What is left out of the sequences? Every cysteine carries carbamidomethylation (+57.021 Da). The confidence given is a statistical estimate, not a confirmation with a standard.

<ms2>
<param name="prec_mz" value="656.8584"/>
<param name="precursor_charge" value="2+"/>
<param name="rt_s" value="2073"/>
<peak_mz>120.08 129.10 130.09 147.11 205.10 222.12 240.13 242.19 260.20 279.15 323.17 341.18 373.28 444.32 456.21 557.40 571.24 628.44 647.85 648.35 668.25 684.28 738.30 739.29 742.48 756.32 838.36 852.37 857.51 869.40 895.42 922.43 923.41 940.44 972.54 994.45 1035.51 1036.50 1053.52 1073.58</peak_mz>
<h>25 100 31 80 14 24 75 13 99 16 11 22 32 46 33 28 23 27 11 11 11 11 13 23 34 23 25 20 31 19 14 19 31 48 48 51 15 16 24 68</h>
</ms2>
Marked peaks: 147.11 -> y(1) +K | 260.20 -> y(2) +L | 373.28 -> y(3) +I | 444.32 -> y(4) +A | 557.40 -> y(5) +L | 628.44 -> y(6) +A | 742.48 -> y(7) +N | 857.51 -> y(8) +D | 972.54 -> y(9) +D | 1073.58 -> y(10) +T | 240.13 -> b(2) +[-17.0265]-QK | 341.18 -> b(3) +T | 456.21 -> b(4) +D | 571.24 -> b(5) +D | 756.32 -> b(7) +NA | 869.40 -> b(8) +L | 940.44 -> b(9) +A | 1053.52 -> b(10) +I | 129.10 -> y(1)-H2O | 130.09 -> y(1)-NH3 | 242.19 -> y(2)-H2O | 222.12 -> b(2)-H2O | 323.17 -> b(3)-H2O | 668.25 -> b(6)-NH3 | 738.30 -> b(7)-H2O | 739.29 -> b(7)-NH3 | 852.37 -> b(8)-NH3 | 922.43 -> b(9)-H2O | 923.41 -> b(9)-NH3 | 1035.51 -> b(10)-H2O | 1036.50 -> b(10)-NH3 | 647.85 -> precursor-H2O++ | 648.35 -> precursor-NH3++
Peptide call: [-17.0265]-QKTDDNALAILK, firm, 99%
Monoisotopic mass: 1311.7034 Da
Precursor error: -0.9 ppm
Cleavages seen: 10 of 11
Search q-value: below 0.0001
Source protein: PgPepO oligopeptidase peptidase family M13 (Fjoh_0959, A5FLC8)
Neutral mass: 1311.702 Da
Order taken from the database: Q1-K2

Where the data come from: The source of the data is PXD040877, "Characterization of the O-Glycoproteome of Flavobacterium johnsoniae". Sample species: Flavobacterium johnsoniae UW101. Experimental condition: strain: UW101; extract: SDS-PAGE gel bands, trypsin digest. Proteolytic enzyme: trypsin. The instrument used was Orbitrap Fusion Lumos.